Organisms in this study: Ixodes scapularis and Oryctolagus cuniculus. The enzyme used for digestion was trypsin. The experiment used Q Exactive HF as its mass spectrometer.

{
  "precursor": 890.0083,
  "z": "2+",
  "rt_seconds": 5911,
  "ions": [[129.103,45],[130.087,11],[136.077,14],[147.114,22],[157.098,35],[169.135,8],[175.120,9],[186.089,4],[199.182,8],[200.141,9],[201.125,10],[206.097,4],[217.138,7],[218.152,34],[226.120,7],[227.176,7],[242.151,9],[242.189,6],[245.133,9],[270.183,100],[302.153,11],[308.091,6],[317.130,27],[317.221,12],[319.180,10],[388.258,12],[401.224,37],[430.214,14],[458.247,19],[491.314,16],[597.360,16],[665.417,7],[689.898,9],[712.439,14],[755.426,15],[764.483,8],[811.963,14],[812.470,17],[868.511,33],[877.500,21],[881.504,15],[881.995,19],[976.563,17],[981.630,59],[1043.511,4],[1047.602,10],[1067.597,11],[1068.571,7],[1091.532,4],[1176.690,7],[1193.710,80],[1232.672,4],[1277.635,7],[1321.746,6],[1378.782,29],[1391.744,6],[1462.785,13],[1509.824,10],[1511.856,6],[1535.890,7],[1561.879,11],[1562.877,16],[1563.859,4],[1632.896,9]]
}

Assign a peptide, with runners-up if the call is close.
[+43.0058]-LLMGQPDLRPQVAVAK
Conf.: 90%

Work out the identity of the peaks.
129.103 = a1, 130.087 = y1-NH3, 147.114 = y1, 157.098 = b1, 186.089 = GQ internal, 200.141 = y2-H2O, 201.125 = y2-NH3, 217.138 = LM-CO internal, 218.152 = y2, 226.120 = QP internal, 242.151 = AVA internal, 242.189 = a2, 245.133 = LM internal, 270.183 = b2, 302.153 = LMG internal, 317.130 = MGQ internal, 317.221 = y3, 388.258 = y4, 401.224 = b3, 430.214 = LMGQ internal, 458.247 = b4, 491.314 = y9^2, 597.360 = y11^2, 689.898 = y13^2, 712.439 = y7, 755.426 = y14^2, 811.963 = y15^2, 812.470 = y15^2 iso1, 881.504 = precursor-NH3^2, 981.630 = y9, 1176.690 = y11-NH3, 1193.710 = y11, 1378.782 = y13, 1391.744 = b12, 1462.785 = b13, 1509.824 = y14, 1561.879 = b14, 1562.877 = b14 iso1, 1632.896 = b15

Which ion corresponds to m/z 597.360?
m/z 597.360 is identified as y11^2, representing the last 11 residues (PDLRPQVAVAK), charge 2+.

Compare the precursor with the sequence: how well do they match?
The calculated m/z comes out at 890.0009, for an error of +8.3 ppm.